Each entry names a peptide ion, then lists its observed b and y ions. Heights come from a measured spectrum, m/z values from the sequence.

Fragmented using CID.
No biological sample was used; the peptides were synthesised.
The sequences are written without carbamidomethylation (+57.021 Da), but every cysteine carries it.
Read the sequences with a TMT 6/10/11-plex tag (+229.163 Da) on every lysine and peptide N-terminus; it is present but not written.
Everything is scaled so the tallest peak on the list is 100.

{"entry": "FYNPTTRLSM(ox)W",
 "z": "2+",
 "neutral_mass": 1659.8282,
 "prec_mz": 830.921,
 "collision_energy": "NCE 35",
 "mz": [352.133, 377.239, 439.165, 455.726, 504.253, 540.302, 552.249, 555.301, 561.274, 611.843, 642.806, 654.345, 655.359, 708.350, 728.876, 751.398, 809.397, 852.445, 910.445, 953.493, 1007.498, 1109.594, 1121.541, 1222.678, 1284.604, 1309.710, 1456.746],
 "intensity": [7, 48, 8, 1, 1, 43, 4, 38, 2, 15, 9, 100, 81, 12, 80, 10, 43, 14, 8, 14, 63, 6, 33, 9, 41, 9, 1],
 "label": ["y2", "b1", "y3", "y7++", "y8++", "b2", "y4", "b7++", "y9++", "b8++", "y10++", "b3", "b9++", "y5", "b10++", "b4", "y6", "b5", "y7", "b6", "y8", "b7", "y9", "b8", "y10", "b9", "b10"]}

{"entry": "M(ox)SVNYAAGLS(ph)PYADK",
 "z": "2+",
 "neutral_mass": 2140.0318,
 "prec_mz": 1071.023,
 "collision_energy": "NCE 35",
 "mz": [376.276, 377.206, 491.303, 562.340, 563.306, 677.349, 725.403, 732.852, 789.874, 822.456, 839.408, 840.412, 882.924, 911.449, 982.487, 1039.508, 1152.592, 1159.560, 1230.597, 1301.634, 1464.697, 1578.740, 1579.707, 1650.744, 1764.841, 1765.771],
 "intensity": [36, 6, 6, 6, 5, 4, 3, 3, 1, 96, 6, 13, 36, 17, 23, 100, 12, 12, 10, 6, 3, 4, 5, 2, 5, 9],
 "label": ["y1", "b1", "y2", "y3", "b3", "b4", "y4", "y11++", "y12++", "y5", "y13++", "b5", "y14++", "b6", "b7", "b8", "b9", "y8", "y9", "y10", "y11", "y12", "b12", "b13", "y14", "b14"]}

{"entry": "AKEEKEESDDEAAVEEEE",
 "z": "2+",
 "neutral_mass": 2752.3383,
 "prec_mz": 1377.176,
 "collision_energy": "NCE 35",
 "mz": [634.257, 658.465, 776.331, 787.508, 867.480, 905.373, 916.550, 919.405, 924.993, 989.515, 1020.400, 1025.033, 1060.552, 1110.086, 1174.607, 1222.459, 1227.076, 1239.129, 1273.808, 1303.650, 1402.851, 1531.893, 1618.926, 1733.953, 1837.802, 1848.979, 1966.845, 1978.022],
 "intensity": [2, 5, 1, 10, 49, 2, 17, 1, 100, 42, 2, 51, 78, 57, 47, 1, 3, 50, 6, 59, 9, 11, 2, 22, 7, 19, 4, 3],
 "label": ["y5", "b2", "y7", "b3", "b9++", "y8", "b4", "y14++", "b10++", "b11++", "y9", "b12++", "b13++", "b14++", "b15++", "y11", "y17++", "b16++", "b5", "b17++", "b6", "b7", "b8", "b9", "y14", "b10", "y15", "b11"]}